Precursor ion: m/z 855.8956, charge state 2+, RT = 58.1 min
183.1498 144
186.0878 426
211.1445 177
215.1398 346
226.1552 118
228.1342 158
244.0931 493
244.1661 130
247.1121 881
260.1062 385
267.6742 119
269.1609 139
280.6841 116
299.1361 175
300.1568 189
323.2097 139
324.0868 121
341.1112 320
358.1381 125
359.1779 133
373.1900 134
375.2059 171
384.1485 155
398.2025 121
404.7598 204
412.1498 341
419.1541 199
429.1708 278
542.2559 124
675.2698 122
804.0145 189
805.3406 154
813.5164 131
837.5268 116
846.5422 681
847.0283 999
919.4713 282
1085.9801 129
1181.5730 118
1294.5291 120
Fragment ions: 247.1121 = y2 +PM, 375.2059 = y3 +K, 186.0878 = b2 +NA, 358.1381 = b4 +GD, 429.1708 = b5 +A, 542.2559 = b6 +I, 341.1112 = b4-NH3, 412.1498 = b5-NH3, 244.0931 = int(AGD), 300.1568 = int(DAI), 359.1779 = int(MQV), 373.1900 = int(IMQ)
Leading candidate: NAGDAIMQVYDGTKPM
Match probability: 0.90
Modifications: none
Precursor error: +0.8 ppm
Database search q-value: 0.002
Observed mass: 1709.777 Da
Termini: one end was not made by the enzyme
Order taken from the database: N1-A2, G3-D4, M7-T13, P15-M16

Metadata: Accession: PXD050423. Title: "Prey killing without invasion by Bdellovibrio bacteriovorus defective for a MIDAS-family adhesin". Experimental condition: organism: Escherichia coli prey with Bdellovibrio bacteriovorus predator; strain: B. bacteriovorus HD100 Δbd0875 on E. coli S17-1; material: empty bdelloplasts enriched by Percoll gradient; genotype: predator deletion of bd0875 (MIDAS adhesin). Protein digestion was performed with trypsin. Instrument: Q Exactive (fragmentation by HCD).